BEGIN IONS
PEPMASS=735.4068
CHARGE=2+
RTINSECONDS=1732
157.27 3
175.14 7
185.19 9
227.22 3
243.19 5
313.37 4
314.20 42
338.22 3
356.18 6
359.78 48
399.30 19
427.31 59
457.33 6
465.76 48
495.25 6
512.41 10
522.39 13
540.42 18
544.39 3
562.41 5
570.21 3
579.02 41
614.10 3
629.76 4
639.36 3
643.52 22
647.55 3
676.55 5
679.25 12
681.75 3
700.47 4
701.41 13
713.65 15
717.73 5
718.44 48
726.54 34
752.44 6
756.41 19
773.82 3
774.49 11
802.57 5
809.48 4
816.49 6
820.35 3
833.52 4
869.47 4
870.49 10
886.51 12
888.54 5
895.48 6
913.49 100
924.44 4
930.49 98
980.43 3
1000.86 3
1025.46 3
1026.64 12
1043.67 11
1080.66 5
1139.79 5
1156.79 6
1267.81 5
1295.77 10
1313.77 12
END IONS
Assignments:
175.14  y(1)
185.19  b(2)
314.20  b(3)
359.78  y(6)++
399.30  a(4)
427.31  b(4)
465.76  y(8)++
512.41  a(5)
522.39  b(5)-H2O
540.42  b(5)
579.02  y(10)++
643.52  y(11)++
647.55  y(5)
679.25  y(12)++
700.47  y(6)-H2O
701.41  y(6)-NH3
718.44  y(6)
726.54  p-H2O++
752.44  b(7)
816.49  y(7)-NH3
833.52  y(7)
913.49  y(8)-NH3
924.44  b(9)
930.49  y(8)
1026.64  y(9)-NH3
1043.67  y(9)
1156.79  y(10)
1295.77  b(12)
Shortlist:
* LAELIPDATTNRR, probability 99%
Theoretical neutral mass: 1468.7998 Da
Precursor mass error: -0.5 ppm
Backbone bonds with an ion: 10 of 12
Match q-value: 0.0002
Observed mass: 1468.799 Da
Residues whose order the peaks leave open: T10-R12

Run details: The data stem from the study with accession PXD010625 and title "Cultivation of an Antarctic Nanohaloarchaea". Recorded for this sample: run type: fraction series; organism: Candidatus Nanohaloarchaeum antarcticus with Halorubrum lacusprofundi (enrichment co-culture); material: cells (whole cell protein extract); extract: SDS-PAGE gel slice, in-gel trypsin digest; fraction: gel slice 95-175 kDa. The protein sample was treated with trypsin for digestion. Acquired on Orbitrap Fusion Lumos. Fragment tolerance: 0.5 m/z.